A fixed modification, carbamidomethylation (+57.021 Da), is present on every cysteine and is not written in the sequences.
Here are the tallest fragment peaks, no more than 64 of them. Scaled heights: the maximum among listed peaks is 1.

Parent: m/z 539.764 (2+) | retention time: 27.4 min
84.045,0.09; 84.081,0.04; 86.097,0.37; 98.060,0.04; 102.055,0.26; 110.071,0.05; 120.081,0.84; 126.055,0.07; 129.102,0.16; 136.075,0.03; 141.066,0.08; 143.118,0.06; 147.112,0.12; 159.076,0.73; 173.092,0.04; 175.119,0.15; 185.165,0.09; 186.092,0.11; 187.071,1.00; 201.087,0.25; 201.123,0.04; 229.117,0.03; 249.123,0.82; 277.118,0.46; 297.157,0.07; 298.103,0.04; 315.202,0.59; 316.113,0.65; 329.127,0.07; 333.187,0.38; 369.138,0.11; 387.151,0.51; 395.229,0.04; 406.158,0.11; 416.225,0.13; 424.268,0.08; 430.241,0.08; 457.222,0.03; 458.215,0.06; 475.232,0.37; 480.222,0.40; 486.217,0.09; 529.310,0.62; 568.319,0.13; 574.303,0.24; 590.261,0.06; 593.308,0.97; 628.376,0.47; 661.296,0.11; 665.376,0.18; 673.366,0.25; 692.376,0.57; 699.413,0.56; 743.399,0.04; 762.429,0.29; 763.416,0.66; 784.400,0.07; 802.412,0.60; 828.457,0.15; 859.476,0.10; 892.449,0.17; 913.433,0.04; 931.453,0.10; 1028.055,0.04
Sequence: DAEAVIM(ox)GTR (0.99)
Mods: oxidation on M7; Molecular formula: C43H75N13O17S; Theoretical neutral mass: 1077.5125 Da; Matched intensity: 58%; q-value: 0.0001; From protein: Mannose-1-phosphate guanyltransferase (SMACR_06963, A0A8S8ZJ48); Location: 151-160; Organism: Sordaria macrospora
Fragment ions: 84.045 = immonium E-H2O, 86.097 = immonium L/I, 102.055 = immonium E, 159.076 = a2, 173.092 = internal-AE-CO, 175.119 = y1, 187.071 = b2, 201.087 = internal-AE, 297.157 = y5²⁺, 298.103 = b3-H2O, 316.113 = b3, 333.187 = y3, 369.138 = b4-H2O, 387.151 = b4, 416.225 = y4-CH4SO, 480.222 = y4, 486.217 = b5, 529.310 = y5-CH4SO, 593.308 = y5, 628.376 = y6-CH4SO, 692.376 = y6, 699.413 = y7-CH4SO, 763.416 = y7, 828.457 = y8-CH4SO, 892.449 = y8

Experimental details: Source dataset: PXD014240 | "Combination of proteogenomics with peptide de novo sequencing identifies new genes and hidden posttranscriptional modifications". The biological source of the sample is Sordaria macrospora. Sample conditions: strain: R19027 (wild type); genotype: wild type; genome: PRJNA391581; material: mycelium; time: 7 days; medium: BMM liquid medium; method: trypsin digestion, pH 8. The sample was digested using trypsin.